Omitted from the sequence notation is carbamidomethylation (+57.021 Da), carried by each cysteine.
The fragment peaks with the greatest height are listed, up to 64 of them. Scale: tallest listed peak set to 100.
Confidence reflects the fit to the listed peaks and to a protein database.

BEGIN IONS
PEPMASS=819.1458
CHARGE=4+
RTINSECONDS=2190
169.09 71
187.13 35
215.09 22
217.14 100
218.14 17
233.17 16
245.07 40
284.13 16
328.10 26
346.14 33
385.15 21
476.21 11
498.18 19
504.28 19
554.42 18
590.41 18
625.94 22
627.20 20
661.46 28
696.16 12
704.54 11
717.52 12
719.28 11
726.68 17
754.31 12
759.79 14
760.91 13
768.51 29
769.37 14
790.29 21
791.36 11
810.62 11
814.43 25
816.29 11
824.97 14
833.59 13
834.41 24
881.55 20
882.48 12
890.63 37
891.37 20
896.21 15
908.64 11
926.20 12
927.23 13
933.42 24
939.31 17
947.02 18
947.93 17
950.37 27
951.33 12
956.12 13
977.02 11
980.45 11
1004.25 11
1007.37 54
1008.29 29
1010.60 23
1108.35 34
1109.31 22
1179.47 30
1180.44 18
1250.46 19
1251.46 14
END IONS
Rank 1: IMTLQDNEELQHVVEMIAATGCYEITHK
Conf.: firm
Mass error: +0.8 ppm
Share of listed intensity explained: 56%
Backbone bonds with an ion: 17 of 27
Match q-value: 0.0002
Protein: ENL/AF9-related, isoform B (ear, A0A0B4KG69)
Protein positions: 878-905
Protein's organism: Drosophila melanogaster
Precursor neutral mass: 3272.554 Da
Fragment annotation:
* 217.14 = a2
* 1007.37 = y8
* 245.07 = b2
* 890.63 = b15(2+)
* 1108.35 = y9
* 346.14 = b3
* 1179.47 = y10
* 1008.29 = y8 M+1
* 950.37 = y7
* 328.10 = b3-18
* 1109.31 = y9 M+1
* 625.94 = y11(2+)
* 385.15 = y3
* 790.29 = y6
* 881.55 = b15-18(2+)
* 627.20 = y5
* 498.18 = y4
* 1250.46 = y11
* 504.28 = y8(2+)
* 590.41 = y10(2+)
* 1180.44 = y10 M+1
* 947.02 = b16-18(2+)
* 939.31 = y24(3+)
* 284.13 = y2
* 1251.46 = y11 M+1
* 956.12 = b16(2+)
* 951.33 = y7 M+1
* 816.29 = b7
* 977.02 = y25(3+)
* 980.45 = y17(2+)
* 791.36 = y6 M+1

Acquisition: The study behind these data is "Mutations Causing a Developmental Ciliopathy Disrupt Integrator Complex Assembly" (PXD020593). Organisms in this study: Drosophila melanogaster and Homo sapiens. The proteins had been digested by trypsin. Mass spectrometer used: Orbitrap Fusion. MS2 resolution: low (0.5 m/z tolerance).